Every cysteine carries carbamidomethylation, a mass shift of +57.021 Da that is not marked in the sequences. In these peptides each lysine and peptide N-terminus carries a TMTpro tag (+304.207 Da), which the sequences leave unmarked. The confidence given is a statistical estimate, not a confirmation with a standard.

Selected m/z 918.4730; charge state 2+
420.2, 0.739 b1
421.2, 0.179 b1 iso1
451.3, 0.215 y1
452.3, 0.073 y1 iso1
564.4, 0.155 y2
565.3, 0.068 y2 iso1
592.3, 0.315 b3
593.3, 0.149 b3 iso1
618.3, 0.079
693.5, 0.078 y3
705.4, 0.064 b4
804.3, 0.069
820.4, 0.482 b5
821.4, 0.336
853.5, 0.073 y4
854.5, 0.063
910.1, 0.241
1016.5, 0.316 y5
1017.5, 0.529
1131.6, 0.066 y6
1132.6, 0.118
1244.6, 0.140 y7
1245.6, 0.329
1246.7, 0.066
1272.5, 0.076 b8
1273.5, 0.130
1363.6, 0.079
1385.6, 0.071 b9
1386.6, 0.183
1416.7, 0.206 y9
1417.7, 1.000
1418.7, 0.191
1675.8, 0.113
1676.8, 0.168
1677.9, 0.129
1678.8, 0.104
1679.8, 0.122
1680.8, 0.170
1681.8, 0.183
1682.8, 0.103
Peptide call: N[Deamidated]GDIDYCELK
ID confidence: very strong
Formula: C67[13C]14H128N14[15N]4O27S
Precursor mass error: +2.5 ppm
Matched intensity: 43%
Backbone bonds with an ion: 8 of 9
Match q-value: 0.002
Order not shown by the fragments: G2-D3

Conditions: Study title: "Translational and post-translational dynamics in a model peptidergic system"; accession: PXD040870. Organism(s): Rattus norvegicus. Recorded for this sample: strain: Sprague Dawley; material: supraoptic nucleus (neuronal cell bodies); group: treatments mixed within TMT plex: control and 48 h water deprivation; fraction: 13. Protein digestion was performed with trypsin. Spectra from Orbitrap Fusion Lumos, fragmentation method CID. Fragment m/z values are accurate only to about 0.5.